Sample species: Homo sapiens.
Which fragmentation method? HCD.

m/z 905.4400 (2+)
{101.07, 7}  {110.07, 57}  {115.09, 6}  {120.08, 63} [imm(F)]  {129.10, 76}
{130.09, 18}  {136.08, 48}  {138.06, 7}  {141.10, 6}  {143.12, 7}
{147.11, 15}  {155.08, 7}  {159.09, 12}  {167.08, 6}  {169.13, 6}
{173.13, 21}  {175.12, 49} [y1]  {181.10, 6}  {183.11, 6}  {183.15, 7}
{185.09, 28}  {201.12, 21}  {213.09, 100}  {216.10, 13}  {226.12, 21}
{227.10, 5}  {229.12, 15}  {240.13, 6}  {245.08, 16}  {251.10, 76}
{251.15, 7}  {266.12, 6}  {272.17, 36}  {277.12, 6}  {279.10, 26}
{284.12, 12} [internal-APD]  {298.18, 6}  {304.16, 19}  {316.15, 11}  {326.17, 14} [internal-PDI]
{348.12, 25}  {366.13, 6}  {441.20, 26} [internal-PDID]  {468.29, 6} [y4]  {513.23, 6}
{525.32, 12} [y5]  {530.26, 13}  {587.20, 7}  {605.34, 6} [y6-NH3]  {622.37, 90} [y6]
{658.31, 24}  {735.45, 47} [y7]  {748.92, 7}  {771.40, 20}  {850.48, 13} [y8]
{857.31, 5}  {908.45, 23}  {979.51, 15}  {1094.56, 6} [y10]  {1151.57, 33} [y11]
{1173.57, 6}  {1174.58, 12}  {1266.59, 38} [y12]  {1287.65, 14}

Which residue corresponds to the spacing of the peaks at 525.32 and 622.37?
The spacing of 97.05 matches proline (P), whose residue mass is 97.05.

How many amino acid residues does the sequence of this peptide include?
Length: 17 residues.

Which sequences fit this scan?
FAPDIDGDEDLPGPPVR, probability 0.99

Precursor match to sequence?
With a calculated m/z of 905.4363, the error comes to +4.1 ppm.